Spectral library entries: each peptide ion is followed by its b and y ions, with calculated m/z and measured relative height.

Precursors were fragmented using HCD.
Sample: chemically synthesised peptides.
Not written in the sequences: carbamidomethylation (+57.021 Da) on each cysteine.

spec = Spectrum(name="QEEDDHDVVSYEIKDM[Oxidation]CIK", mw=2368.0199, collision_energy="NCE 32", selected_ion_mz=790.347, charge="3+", mass=np.array([147.113,258.108,260.197,405.696,420.228,435.149,462.238,567.263,608.291,682.290,810.385,923.469,968.359,1052.511,1067.428,1111.964,1302.607]), rel_int=np.array([80,32,24,44,28,36,40,48,28,100,84,32,28,36,24,28,48]), ion=["y1","b2","y2","y6 2+","y3","b7 2+","y7 2+","y4","y9 2+","y5","y6","y7","b8","y8","b9","b18 2+","y10"])

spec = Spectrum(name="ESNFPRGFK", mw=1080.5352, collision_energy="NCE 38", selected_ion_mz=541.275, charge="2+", mass=np.array([147.113,217.082,294.181,302.682,331.125,351.203,376.216,433.238,476.754,507.304,604.357,751.425,788.369,865.468,952.500]), rel_int=np.array([15,6,2,6,5,6,8,2,4,7,100,31,3,23,10]), ion=["y1","b2","y2","y5 2+","b3","y3","y6 2+","y7 2+","y8 2+","y4","y5","y6","b7","y7","y8"])

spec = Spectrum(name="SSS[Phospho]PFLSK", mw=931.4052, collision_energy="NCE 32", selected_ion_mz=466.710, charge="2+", mass=np.array([147.113,175.071,234.145,296.179,342.070,347.229,423.194,494.297,591.350,758.348]), rel_int=np.array([32,33,54,36,7,54,2,40,100,10]), ion=["y1","b2","y2","y5 2+","b3","y3","y7 2+","y4","y5","y6"])

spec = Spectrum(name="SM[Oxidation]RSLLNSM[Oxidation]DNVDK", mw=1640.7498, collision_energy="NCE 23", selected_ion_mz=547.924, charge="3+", mass=np.array([147.113,235.075,239.608,262.140,296.150,352.692,361.208,369.160,391.176,409.713,412.676,453.229,469.698,475.251,478.208,526.240,526.747,584.260,590.278,591.292,641.282,690.816,704.376,737.313,748.329,777.866,818.419,824.345,905.451,938.388,1051.472,1052.486]), rel_int=np.array([17,5,2,34,22,57,8,10,5,49,76,25,61,15,8,22,19,4,58,100,5,12,77,37,8,1,31,73,2,64,4,2]), ion=["y1","b2","b4 2+","y2","b5 2+","b6 2+","y3","y6 2+","b3","b7 2+","y7 2+","b8 2+","y8 2+","y4","b4","y9 2+","b9 2+","b10 2+","y5","b5","b11 2+","b12 2+","b6","y6","b13 2+","y13 2+","b7","y7","b8","y8","y9","b9"])